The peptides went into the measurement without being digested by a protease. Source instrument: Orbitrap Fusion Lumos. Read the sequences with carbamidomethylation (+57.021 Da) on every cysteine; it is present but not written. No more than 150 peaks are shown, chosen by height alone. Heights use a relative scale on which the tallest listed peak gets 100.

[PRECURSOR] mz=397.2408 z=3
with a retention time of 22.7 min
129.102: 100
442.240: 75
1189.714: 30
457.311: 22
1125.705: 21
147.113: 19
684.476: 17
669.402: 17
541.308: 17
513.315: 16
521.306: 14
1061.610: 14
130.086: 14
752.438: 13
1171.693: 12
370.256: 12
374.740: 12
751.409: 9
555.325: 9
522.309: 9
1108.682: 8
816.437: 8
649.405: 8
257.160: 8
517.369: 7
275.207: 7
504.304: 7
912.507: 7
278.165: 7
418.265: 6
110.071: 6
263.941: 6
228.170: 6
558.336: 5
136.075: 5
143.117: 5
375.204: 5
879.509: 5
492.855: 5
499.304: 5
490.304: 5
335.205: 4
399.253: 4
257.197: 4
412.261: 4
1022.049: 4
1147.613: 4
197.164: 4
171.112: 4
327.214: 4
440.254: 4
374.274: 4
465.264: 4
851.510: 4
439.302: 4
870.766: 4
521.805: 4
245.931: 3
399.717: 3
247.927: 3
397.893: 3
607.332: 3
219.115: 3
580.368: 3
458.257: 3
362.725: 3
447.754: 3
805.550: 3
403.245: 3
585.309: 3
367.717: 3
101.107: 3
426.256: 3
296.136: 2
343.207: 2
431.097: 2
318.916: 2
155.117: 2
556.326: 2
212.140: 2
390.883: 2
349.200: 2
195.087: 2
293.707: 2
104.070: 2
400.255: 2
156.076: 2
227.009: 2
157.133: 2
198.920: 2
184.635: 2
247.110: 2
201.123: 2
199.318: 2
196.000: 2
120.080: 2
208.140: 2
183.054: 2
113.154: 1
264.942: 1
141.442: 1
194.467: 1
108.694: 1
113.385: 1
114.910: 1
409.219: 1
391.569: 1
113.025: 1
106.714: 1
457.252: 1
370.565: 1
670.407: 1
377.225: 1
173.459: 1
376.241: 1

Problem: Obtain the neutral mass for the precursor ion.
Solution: 1188.701 Da, from (m/z − 1.00728) × 3.

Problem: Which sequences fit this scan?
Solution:
1. GLRDVKM(+15.99)VKK (confidence 0.99)

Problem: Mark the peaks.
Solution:
101.11: imm K
129.10: y1-H2O
130.09: y1-NH3
143.12: a2
147.11: y1
171.11: b2
257.20: y2-H2O
275.21: y2
327.21: b3
335.21: b6^2+
374.27: y3
374.74: y6^2+
375.20: internal VKM(+15.99)
391.57: prec-NH3^3+
399.72: b7-H2O^2+
442.24: b4
457.31: y4-CH4SO
458.26: b8^2+
513.32: a5
521.31: y4
522.31: y4 M+1
541.31: b5
558.34: y9-NH3^2+
649.41: y5
669.40: b6
670.41: b6 M+1
684.48: y6-CH4SO
752.44: b7-CH4SO
816.44: b7
851.51: b8-CH4SO
1189.71: prec

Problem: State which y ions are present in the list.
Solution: y1, y2, y3, y4, y5 and y6.

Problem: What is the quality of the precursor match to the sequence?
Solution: m/z (calc) = 397.2410; error = -0.6 ppm.

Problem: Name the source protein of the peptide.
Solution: GTP-binding protein 4 (GTPBP4, Q9BZE4), residues 579 to 588.